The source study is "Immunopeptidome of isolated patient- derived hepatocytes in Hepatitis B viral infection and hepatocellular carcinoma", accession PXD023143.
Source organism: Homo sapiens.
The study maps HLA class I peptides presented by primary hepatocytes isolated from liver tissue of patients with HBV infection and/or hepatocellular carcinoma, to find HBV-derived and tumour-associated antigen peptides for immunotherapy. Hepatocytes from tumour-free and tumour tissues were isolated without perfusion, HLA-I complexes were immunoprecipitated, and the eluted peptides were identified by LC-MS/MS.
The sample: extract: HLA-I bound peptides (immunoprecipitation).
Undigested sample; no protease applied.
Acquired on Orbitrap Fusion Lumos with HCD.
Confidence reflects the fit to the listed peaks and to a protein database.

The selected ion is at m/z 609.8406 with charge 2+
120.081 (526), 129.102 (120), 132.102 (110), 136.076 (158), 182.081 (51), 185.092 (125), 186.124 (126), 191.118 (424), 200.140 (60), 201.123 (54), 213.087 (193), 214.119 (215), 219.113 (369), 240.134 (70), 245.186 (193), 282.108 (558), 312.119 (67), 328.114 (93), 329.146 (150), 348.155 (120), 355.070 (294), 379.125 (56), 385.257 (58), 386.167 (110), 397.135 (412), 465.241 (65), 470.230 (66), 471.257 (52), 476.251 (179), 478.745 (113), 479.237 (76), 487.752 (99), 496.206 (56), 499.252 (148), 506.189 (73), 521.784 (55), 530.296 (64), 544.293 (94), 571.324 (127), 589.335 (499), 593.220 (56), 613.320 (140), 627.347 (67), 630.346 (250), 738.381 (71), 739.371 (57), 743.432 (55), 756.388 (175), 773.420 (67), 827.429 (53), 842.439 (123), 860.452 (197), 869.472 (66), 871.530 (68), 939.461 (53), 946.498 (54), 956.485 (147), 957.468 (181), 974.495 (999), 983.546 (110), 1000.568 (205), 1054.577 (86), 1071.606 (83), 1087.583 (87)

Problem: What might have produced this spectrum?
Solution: {"FAEKLPSSNLL": "99%"}

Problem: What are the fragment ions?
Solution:
| m/z | ion |
|---|---|
| 132.102 | y1 |
| 245.186 | y2 |
| 630.346 | y6 |
| 743.432 | y7 |
| 871.530 | y8 |
| 1000.568 | y9 |
| 1071.606 | y10 |
| 219.113 | b2 |
| 348.155 | b3 |
| 476.251 | b4 |
| 589.335 | b5 |
| 773.420 | b7 |
| 860.452 | b8 |
| 974.495 | b9 |
| 487.752 | b9^2+ |
| 1087.583 | b10 |
| 544.293 | b10^2+ |
| 613.320 | y6-NH3 |
| 983.546 | y9-NH3 |
| 1054.577 | y10-NH3 |
| 571.324 | b5-H2O |
| 756.388 | b7-NH3 |
| 842.439 | b8-H2O |
| 956.485 | b9-H2O |
| 957.468 | b9-NH3 |
| 478.745 | b9-H2O^2+ |
| 479.237 | b9-NH3^2+ |
| 191.118 | a2 |
| 946.498 | a9 |
| 185.092 | PS internal |
| 386.167 | PSSN internal |
| 499.252 | PSSNL internal |
| 120.081 | imm F |

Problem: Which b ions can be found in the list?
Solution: b2, b3, b4, b5, b7, b8, b9 and b10.